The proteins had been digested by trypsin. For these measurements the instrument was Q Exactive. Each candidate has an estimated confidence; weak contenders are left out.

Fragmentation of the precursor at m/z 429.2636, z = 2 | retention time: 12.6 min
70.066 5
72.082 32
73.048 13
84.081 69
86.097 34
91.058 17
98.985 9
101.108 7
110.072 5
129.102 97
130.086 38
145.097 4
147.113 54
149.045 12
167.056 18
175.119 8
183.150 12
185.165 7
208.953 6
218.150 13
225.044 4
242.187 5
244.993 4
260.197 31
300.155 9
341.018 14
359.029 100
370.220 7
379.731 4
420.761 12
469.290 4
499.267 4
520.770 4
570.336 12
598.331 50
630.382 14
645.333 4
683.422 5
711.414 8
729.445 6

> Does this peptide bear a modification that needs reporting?
No modifications to list.

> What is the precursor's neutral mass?
Using (m/z − 1.00728) × 2, the mass is 856.513 Da.

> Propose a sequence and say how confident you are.
VNRVELK
Assignment confidence: 99%

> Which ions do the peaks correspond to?
imm(V) 72.082, imm(K-NH3) 84.081, imm(L/I) 86.097, imm(K) 101.108, y(1)-H2O 129.102, y(1)-NH3 130.086, y(1) 147.113, y(2)-H2O 242.187, y(2) 260.197, b(3) 370.220, y(6)++ 379.731, b(4) 469.290, internal NRVE 499.267, a(5) 570.336, b(5) 598.331, a(6) 683.422, b(6) 711.414